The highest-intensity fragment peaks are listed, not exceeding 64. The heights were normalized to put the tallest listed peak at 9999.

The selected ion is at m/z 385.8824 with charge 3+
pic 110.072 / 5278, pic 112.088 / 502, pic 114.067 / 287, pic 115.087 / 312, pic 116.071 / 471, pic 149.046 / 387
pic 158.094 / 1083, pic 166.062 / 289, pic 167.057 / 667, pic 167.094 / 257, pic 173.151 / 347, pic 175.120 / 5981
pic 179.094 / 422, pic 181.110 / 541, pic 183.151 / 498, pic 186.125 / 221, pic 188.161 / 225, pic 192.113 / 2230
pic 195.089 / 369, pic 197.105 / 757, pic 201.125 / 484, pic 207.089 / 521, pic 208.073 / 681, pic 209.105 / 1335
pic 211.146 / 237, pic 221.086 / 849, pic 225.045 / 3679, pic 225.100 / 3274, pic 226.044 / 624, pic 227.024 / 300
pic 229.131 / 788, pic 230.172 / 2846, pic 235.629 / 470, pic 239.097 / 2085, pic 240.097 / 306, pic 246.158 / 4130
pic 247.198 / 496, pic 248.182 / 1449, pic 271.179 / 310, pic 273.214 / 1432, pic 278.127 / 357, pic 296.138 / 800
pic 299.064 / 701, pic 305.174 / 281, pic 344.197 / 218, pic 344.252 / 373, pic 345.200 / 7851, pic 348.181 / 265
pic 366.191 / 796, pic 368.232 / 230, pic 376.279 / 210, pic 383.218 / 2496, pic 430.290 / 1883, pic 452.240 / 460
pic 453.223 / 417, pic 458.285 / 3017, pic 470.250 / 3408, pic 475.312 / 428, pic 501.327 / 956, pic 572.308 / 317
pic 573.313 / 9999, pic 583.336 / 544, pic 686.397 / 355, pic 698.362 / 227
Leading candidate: [TMT6plex]-DLDLSHAR
Conf.: 0.99
Chemical formula: C46[13C]4H83N14[15N]O16; Calculated monoisotopic mass: 1154.6247 Da; Precursor error: +0.6 ppm; Matched intensity: 75%; Bonds covered: 7 of 7
Fragment assignments:
mz,ion
175.120,y1 +R
246.158,y2 +A
383.218,y3 +H
192.113,y3(2+)
470.250,y4 +S
235.629,y4(2+)
583.336,y5 +L
698.362,y6 +D
345.200,b1 +[TMT6plex]-D
458.285,b2 +L
573.313,b3 +D
686.397,b4 +L
158.094,y1-NH3
229.131,y2-NH3
366.191,y3-NH3
452.240,y4-H2O
453.223,y4-NH3
430.290,a2
181.110,internal HA-CO
197.105,internal SH-CO
201.125,internal LS
207.089,internal SH-H2O
209.105,internal HA
225.100,internal SH
278.127,internal SHA-H2O
296.138,internal SHA
110.072,Imm-H
112.088,Imm-R-NH3
230.172,intact tag

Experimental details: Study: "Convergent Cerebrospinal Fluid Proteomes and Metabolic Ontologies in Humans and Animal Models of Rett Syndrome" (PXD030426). The study covers Homo sapiens and Rattus norvegicus. The enzyme used for digestion was trypsin. Setup: Orbitrap Fusion Lumos, HCD.